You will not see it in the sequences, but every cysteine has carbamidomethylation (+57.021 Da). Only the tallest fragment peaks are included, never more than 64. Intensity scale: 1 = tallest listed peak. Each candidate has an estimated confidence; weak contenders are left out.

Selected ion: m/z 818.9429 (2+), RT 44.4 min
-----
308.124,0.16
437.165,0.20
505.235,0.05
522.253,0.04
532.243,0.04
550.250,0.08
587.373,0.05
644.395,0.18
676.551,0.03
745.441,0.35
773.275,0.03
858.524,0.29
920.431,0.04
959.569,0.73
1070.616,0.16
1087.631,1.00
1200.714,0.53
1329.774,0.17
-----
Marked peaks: 587.373 y4; 644.395 y5; 745.441 y6; 858.524 y7; 959.569 y8; 1087.631 y9; 1200.714 y10; 1329.774 y11; 308.124 b3; 437.165 b4; 550.250 b5; 1070.616 y9-NH3; 532.243 b5-H2O
Matches: {"SGYELQTLTGWLLR": 0.99}
Modified residues: none
Elemental formula: C75H117N19O22
Theoretical neutral mass: 1635.8621 Da

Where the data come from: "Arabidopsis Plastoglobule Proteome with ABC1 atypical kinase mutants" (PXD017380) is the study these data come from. Origin (species): Arabidopsis thaliana. Recorded for this sample: strain: Col-0; time: 2.5 weeks growth; medium: soil, 16 hour photoperiod. The digestion used trypsin. MS/MS acquired on Q Exactive.